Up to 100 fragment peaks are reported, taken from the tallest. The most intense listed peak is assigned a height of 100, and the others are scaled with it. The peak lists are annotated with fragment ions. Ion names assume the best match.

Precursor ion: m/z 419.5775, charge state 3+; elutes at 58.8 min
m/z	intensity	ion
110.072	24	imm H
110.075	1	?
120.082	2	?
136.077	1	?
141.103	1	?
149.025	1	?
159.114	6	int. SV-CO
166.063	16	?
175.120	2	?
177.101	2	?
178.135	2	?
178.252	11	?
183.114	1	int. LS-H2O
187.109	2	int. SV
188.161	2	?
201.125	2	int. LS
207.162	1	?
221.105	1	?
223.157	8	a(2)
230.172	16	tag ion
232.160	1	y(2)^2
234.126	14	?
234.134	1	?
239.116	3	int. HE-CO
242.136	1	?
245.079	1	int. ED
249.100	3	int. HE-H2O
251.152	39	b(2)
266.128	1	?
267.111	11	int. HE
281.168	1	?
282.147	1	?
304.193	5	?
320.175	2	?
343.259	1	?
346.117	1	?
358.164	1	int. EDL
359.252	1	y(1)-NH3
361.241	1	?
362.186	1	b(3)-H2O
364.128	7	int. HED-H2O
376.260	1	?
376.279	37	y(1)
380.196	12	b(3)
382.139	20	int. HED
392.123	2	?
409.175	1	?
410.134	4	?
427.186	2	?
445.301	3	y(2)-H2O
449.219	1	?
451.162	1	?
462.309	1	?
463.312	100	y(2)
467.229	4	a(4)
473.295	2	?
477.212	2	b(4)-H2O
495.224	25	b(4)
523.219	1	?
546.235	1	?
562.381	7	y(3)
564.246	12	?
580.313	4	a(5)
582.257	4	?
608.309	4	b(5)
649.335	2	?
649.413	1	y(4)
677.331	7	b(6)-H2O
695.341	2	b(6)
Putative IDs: {"IHEDLSVSK(tmt)": "firm"}
Share of listed intensity explained: 77%; Cleavages seen: 7 of 8; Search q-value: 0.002; Source protein: Ribose-phosphate pyrophosphokinase (prs, B8FY56); Position in protein: 302-310; Organism: Desulfitobacterium hafniense; Neutral mass: 1255.711 Da

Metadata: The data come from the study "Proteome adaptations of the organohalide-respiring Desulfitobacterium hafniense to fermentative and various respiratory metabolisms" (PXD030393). Sample origin: Desulfitobacterium hafniense DCB-2. Sample conditions: strain: DCB-2; material: cells; extract: OFF-Gel peptide fraction; fraction: 04. Digestion: trypsin. These are HCD spectra acquired on Orbitrap Fusion Lumos.